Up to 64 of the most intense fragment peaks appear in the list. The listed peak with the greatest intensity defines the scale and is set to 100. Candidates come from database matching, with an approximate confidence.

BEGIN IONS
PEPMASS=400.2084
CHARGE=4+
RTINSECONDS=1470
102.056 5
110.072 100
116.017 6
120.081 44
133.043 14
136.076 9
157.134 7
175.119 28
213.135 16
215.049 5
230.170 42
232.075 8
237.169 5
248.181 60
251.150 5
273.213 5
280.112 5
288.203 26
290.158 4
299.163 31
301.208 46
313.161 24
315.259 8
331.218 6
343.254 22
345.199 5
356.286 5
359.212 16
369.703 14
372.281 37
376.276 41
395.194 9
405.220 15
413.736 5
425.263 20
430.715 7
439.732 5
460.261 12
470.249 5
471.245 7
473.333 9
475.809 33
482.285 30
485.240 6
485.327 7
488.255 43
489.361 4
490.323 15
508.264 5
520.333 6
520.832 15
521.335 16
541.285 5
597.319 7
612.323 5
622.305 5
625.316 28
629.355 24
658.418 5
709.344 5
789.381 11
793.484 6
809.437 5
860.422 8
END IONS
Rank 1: (+229.16)-EEHLAC(+57.02)FGHLR - confident, 99%
Modifications: a TMT 6/10/11-plex tag on the N-terminus and carbamidomethylation on C6 | Formula: C67[13C]4H109N20[15N]O19S | Monoisotopic mass: 1596.8034 Da | Intensity explained: 56% | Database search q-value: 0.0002 | Protein: Coiled-coil domain containing 97 (Ccdc97, D4A4L2) | Position in protein: 117-127 | Observed mass: 1596.804 Da | Order not fixed by the main ion series: none
Labelled peaks: 102.056 (immonium E); 110.072 (immonium H); 120.081 (immonium F); 133.043 (immonium C(cam)); 175.119 (y1); 213.135 (y3^2+); 230.170 (cleaved tag); 232.075 (int(AC(+57.02))); 251.150 (int(HL)); 288.203 (y2); 313.161 (b3^2+); 331.218 (a1); 359.212 (b1); 369.703 (b4^2+); 395.194 (y6^2+); 405.220 (b5^2+); 425.263 (y3); 430.715 (y7^2+); 460.261 (a2); 470.249 (b2-H2O); 482.285 (y4); 485.240 (b6^2+); 488.255 (b2); 597.319 (a3); 612.323 (y5-NH3); 625.316 (b3); 629.355 (y5); 789.381 (y6); 809.437 (b5); 860.422 (y7)

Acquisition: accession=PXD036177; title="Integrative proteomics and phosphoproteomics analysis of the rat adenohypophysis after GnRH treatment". The biological source of the sample is Rattus norvegicus. The sample: material: adenohypophysis; multiplexed conditions: negative control and GnRH (gonadorelin) treated. The protease used was trypsin. The spectra come from Q Exactive HF, and fragmentation was by HCD.